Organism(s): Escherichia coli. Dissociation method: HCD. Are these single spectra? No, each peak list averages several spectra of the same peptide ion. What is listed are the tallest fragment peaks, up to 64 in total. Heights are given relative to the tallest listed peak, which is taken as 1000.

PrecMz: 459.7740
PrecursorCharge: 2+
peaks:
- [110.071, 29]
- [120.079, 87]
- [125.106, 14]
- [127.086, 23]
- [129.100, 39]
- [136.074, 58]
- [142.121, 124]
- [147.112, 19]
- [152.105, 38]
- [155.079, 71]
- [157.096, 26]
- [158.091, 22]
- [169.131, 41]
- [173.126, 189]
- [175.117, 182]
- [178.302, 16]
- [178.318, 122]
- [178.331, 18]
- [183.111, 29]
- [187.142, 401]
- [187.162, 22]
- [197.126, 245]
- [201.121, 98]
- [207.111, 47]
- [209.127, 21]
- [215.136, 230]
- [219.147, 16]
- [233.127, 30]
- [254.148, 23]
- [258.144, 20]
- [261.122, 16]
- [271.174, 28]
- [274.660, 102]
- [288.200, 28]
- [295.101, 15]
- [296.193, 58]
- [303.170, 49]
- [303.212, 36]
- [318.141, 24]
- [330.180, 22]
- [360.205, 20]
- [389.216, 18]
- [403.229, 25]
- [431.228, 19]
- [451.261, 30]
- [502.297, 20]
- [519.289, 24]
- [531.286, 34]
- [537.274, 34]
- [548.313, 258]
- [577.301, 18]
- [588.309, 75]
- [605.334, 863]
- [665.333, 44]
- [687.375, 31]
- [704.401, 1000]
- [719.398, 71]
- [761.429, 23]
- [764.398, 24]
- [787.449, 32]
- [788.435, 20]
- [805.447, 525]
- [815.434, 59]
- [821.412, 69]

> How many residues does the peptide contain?
A total of 8 residues.

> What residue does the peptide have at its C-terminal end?
R, arginine.

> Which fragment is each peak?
{"y1 +R": 175.117, "y2 +L": 288.200, "y3 +Y": 451.261, "y4 +P": 548.313, "y4^2+": 274.660, "y5 +G": 605.334, "y5^2+": 303.170, "y6 +V": 704.401, "y7 +T": 805.447, "y7^2+": 403.229, "b2 +IT": 215.136, "y1-17": 158.091, "y2-17": 271.174, "y4-17": 531.286, "y5-17": 588.309, "y6-17": 687.375, "b2-18": 197.126, "b3-18": 296.193, "a2": 187.142, "GP-28 internal": 127.086, "VG-28 internal": 129.100, "GP internal": 155.079, "VG internal": 157.096, "TV-28 internal": 173.126, "TV-18 internal": 183.111, "TV internal": 201.121, "PY-28 internal": 233.127, "VGP internal": 254.148, "TVG internal": 258.144, "PY internal": 261.122, "GPY internal": 318.141, "GPYL internal": 431.228, "Y immonium": 136.074}

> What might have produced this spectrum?
- ITVGPYLR (confidence 99%)

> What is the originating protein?
DNA-directed RNA polymerase subunit beta' (rpoC, P0A8T7), residues 355 to 362.